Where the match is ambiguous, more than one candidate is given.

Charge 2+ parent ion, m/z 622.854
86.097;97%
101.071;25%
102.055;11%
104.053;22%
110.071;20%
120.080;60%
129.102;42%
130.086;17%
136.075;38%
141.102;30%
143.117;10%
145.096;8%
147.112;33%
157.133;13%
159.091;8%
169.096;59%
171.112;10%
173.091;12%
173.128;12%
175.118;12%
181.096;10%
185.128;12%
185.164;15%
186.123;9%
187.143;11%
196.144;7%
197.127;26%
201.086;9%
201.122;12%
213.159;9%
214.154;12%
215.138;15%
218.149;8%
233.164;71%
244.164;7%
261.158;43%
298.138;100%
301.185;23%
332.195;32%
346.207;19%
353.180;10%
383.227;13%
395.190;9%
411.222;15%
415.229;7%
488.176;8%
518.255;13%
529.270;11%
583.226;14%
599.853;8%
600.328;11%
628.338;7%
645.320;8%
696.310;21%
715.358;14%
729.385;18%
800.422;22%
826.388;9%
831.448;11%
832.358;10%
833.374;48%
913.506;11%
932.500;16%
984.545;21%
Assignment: FIALATVNNPGK [confident]
Elemental formula: C57H93N15O16
Calculated monoisotopic mass: 1243.6925 Da
Cleavages seen: 9 of 11
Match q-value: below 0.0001
From protein: CWF19-like protein 1 (CWF19L1, A0A671YAG3)
Species: Sparus aurata
Neutral mass: 1243.693 Da
Order not shown by the fragments: F1-I2, P10-G11
Annotation: {"y1 +K": 147.11, "y3 +PG": 301.19, "y4 +N": 415.23, "y5 +N": 529.27, "y6 +V": 628.34, "y7 +T": 729.39, "y8 +A": 800.42, "y9 +L": 913.51, "y10 +A": 984.55, "b2 +FI": 261.16, "b3 +A": 332.20, "y1-H2O": 129.10, "y1-NH3": 130.09, "y2-H2O": 186.12, "a2": 233.16, "immonium L/I": 86.10, "immonium F": 120.08}

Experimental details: The specimen is from Sparus aurata. Experimental condition: material: skin mucus; treatment: hypoxia. The proteins had been digested by trypsin. Instrument = Q Exactive.